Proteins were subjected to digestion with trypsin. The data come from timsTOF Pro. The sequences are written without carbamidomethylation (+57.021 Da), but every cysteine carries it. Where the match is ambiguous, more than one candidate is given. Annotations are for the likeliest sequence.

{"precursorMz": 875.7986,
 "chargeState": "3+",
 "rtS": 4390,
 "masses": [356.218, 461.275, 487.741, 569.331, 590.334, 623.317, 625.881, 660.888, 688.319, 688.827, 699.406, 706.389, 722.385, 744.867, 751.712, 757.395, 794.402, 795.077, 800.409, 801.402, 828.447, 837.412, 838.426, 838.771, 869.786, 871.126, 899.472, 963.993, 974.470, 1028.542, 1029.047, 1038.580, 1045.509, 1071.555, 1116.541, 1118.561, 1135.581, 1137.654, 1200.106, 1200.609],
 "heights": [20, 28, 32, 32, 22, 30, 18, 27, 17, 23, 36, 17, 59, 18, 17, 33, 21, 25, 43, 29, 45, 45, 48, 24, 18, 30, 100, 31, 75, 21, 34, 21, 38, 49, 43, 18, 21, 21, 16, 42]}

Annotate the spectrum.
623.32 y5, 722.39 y6 +V, 837.41 y7 +D, 974.47 y8 +H, 487.74 y8^2+, 1045.51 y9 +A, 1116.54 y10 +A, 688.32 y12^2+ +CV, 744.87 y13^2+ +L, 794.40 y14^2+ +V, 899.47 y16^2+ +PL, 963.99 y17^2+ +E, 1071.56 y19^2+ +SK, 1135.58 y20^2+ +Q, 757.40 y20^3+, 1200.11 y21^2+ +E, 800.41 y21^3+, 356.22 b3 +LLE, 699.41 b6 +QSK, 828.45 b7 +E, 1038.58 b9 +PL, 1137.65 b10 +V, 569.33 b10^2+, 869.79 p-18^3+, 688.83 y12^2+ isotope, 1200.61 y21^2+ isotope

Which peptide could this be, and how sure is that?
{"LLEQSKEPLVLCVAAHDVGEYVR": "99%"}